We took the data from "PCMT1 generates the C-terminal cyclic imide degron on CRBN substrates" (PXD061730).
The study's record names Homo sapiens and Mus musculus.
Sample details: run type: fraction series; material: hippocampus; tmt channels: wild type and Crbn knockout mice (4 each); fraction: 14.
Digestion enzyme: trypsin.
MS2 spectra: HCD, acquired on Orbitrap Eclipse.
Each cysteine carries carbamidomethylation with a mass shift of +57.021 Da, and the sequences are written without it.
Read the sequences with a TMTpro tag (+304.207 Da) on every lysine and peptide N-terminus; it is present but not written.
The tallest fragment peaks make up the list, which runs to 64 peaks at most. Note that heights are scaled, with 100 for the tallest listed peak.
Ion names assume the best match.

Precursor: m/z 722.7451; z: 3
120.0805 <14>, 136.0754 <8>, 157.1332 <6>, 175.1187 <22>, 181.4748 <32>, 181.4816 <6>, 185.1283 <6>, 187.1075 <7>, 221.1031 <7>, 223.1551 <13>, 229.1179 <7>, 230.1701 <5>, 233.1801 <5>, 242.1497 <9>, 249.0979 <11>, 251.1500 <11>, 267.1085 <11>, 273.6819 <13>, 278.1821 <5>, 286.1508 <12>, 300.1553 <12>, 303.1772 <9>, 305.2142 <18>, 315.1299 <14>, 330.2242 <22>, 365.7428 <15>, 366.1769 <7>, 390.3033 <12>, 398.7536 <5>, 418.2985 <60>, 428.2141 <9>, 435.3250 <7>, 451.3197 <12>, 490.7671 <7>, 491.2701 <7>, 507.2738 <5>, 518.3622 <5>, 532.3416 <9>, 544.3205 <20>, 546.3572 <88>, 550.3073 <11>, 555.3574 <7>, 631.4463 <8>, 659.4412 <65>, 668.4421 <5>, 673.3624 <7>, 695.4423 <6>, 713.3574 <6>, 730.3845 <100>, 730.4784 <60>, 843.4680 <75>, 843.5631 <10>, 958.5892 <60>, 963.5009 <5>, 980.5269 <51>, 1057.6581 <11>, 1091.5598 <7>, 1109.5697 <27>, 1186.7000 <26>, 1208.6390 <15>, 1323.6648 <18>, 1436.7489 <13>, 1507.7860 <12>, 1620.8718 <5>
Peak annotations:
mz,ion
730.38,y6
546.36,b2
843.47,y7
659.44,b3
958.59,b6
418.30,b1
730.48,b4
980.53,y8
1109.57,y9
1186.70,b8
175.12,y1
544.32,y4
1323.66,y11
305.21,intact tag
1208.64,y10
315.13,int GEQ
223.16,int HL-CO
1436.75,y12
1507.79,y13
286.15,y2-NH3
390.30,a1
300.16,int ALD
1057.66,b7
267.11,int EH
251.15,int HL
249.10,int EH-H2O
843.56,b5
242.15,int QL
428.21,int LGEQ
303.18,y2
631.45,a3
673.36,y5
491.27,y8++ iso1
229.12,int LD
1091.56,y9-H2O
366.18,int VEH
490.77,y8++
185.13,int LA
157.13,int LA-CO
713.36,y6-NH3
1620.87,y14
963.50,y8-NH3
518.36,a2
Proposed sequence: LQLALDVEHLGEQIQR (confidence 99%)
Chemical formula: C89[13C]7H161N25[15N]2O29
Mass error: +0.3 ppm
Backbone bonds with an ion: 14 of 15
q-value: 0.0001
Precursor neutral mass: 2165.213 Da